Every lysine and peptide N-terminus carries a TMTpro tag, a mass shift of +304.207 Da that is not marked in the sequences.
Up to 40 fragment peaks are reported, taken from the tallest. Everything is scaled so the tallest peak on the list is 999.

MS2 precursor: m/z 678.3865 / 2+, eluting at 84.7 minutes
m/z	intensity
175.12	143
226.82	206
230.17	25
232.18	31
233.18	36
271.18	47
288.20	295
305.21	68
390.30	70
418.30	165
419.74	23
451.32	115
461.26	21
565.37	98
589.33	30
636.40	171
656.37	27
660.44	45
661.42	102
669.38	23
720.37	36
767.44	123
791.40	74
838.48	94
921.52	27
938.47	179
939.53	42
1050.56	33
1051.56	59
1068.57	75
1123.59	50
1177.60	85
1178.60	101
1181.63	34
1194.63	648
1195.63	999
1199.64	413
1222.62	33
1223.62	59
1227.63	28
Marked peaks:
175.12 y1
271.18 y2-NH3
288.20 y2
305.21 cleaved tag
390.30 a1
418.30 b1
565.37 b2
589.33 y5
636.40 b3
669.38 parent-H2O 2+
720.37 y6
767.44 b4
791.40 y7
838.48 b5
921.52 b6-H2O
938.47 y8
939.53 b6
1050.56 b7-H2O
1068.57 b7
Peptide: LFAMATELR
Certainty: 0.99
Could also be: none
PTMs: only the fixed ones
Formula: C55[13C]7H103N13[15N]2O16S
Calculated monoisotopic mass: 1354.7603 Da
Error: -1.4 ppm
Cleavages seen: 8 of 8
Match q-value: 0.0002
Neutral mass: 1354.758 Da

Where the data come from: Digestion was done with trypsin. What were the spectra measured on? Orbitrap Fusion Lumos.